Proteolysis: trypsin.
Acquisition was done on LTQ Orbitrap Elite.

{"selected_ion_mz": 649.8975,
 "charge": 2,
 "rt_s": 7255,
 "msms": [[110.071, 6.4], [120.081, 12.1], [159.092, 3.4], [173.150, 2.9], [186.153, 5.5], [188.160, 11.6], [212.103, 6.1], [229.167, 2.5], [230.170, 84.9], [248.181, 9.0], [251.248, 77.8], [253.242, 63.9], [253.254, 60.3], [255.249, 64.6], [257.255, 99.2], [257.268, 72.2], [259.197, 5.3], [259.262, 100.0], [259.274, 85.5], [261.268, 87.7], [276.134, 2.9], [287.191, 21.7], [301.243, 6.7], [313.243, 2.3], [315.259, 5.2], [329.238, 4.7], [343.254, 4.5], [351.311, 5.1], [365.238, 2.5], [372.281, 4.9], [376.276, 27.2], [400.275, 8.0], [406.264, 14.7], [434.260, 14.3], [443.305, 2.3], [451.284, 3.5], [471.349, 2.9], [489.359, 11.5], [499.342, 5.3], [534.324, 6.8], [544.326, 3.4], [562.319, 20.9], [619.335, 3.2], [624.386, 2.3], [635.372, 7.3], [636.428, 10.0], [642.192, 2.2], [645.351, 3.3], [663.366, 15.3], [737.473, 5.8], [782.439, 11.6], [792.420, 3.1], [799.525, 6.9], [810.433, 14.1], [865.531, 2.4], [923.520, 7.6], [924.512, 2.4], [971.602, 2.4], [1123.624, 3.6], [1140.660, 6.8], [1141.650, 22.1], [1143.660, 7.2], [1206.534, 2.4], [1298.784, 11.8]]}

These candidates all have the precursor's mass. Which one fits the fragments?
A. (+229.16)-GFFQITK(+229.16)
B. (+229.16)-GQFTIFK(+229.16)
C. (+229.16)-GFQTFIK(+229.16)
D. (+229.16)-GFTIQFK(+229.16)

C, namely (+229.16)-GFQTFIK(+229.16). Counting the matched b and y ions gives 5 for A, 7 for B, 11 for C and 5 for D.

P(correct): 99%
Peak assignments:
120.081 → imm. F
230.170 → cleaved tag
259.197 → a1
287.191 → b1
376.276 → y1
406.264 → a2
434.260 → b2
471.349 → y2-18
489.359 → y2
534.324 → a3
562.319 → b3
635.372 → a4
636.428 → y3
645.351 → b4-18
663.366 → b4
737.473 → y4
782.439 → a5
792.420 → b5-18
810.433 → b5
865.531 → y5
923.520 → b6
1298.784 → precursor